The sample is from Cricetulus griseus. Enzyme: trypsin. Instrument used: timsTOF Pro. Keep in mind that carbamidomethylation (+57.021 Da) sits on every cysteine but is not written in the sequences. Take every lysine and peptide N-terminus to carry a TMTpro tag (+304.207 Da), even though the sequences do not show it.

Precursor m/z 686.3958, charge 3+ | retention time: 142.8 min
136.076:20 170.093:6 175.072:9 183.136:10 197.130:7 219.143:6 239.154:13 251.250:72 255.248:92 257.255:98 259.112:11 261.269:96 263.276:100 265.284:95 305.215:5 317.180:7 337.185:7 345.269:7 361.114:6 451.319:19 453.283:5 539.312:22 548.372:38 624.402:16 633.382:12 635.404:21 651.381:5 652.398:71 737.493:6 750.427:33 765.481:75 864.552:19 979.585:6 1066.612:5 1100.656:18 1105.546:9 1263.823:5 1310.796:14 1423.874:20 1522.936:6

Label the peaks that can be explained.
305.215 [intact tag], 451.319 [y1], 539.312 [b2], 548.372 [y2], 624.402 [a3], 635.404 [y3], 652.398 [b3], 750.427 [y4], 765.481 [b4], 864.552 [b5], 979.585 [b6], 1066.612 [b7]

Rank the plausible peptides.
FSLLVDSQLDSPK (prob. 99%)

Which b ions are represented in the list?
b2, b3, b4, b5, b6 and b7.

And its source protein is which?
Contactin associated protein-like 1 (A0A8C2N713), residues 1178 to 1190 (other genes whose proteins hold it: 2).

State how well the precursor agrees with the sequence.
The mass error is -2.2 ppm, as the calculated m/z is 686.3973.